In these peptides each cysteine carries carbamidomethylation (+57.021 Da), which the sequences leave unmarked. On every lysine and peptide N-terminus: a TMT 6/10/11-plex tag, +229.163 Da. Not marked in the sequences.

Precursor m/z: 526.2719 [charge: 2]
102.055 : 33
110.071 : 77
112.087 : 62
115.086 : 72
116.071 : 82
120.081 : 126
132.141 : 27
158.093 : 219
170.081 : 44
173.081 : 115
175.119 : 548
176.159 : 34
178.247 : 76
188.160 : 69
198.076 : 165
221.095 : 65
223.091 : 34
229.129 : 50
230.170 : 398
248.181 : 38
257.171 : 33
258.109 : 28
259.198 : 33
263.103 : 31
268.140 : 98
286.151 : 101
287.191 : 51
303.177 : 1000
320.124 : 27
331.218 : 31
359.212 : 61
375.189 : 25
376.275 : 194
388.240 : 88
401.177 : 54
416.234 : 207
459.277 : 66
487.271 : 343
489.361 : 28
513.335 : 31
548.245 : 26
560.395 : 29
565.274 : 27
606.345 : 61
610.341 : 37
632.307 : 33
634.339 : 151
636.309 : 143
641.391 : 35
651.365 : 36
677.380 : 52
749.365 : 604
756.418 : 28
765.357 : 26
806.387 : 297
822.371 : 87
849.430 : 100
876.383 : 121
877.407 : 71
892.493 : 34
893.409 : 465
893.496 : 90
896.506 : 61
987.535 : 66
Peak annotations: y1 = 175.119 | y3 = 303.177 | y5 = 565.274 | y6 = 636.309 | y7 = 765.357 | b1 = 287.191 | b2 = 416.234 | b3 = 487.271 | b4 = 634.339 | b5 = 749.365 | b6 = 806.387 | y1-17 = 158.093 | y2-17 = 229.129 | y3-17 = 286.151 | y4-17 = 401.177 | y5-17 = 548.245 | a1 = 259.198 | a2 = 388.240 | a3 = 459.277 | a4 = 606.345 | internal-FD = 263.103 | internal-FDG = 320.124 | imm(E) = 102.055 | imm(R-17) = 112.087 | imm(F) = 120.081 | cleaved tag = 230.170
Rank 1: GEAFDGAR - very high
Formula: C42[13C]4H71N12[15N]O15 | Mass error: -0.4 ppm | Intensity explained: 63% | Bond coverage: 7 of 7 | Measured neutral mass: 1050.529 Da | Peptide ends: one end was not made by the enzyme | Residues whose order the peaks leave open: none

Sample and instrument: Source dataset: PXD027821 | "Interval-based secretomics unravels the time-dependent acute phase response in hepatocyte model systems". The sample was taken from Homo sapiens. The digestion used trypsin. Measurements were performed with Q Exactive as the instrument.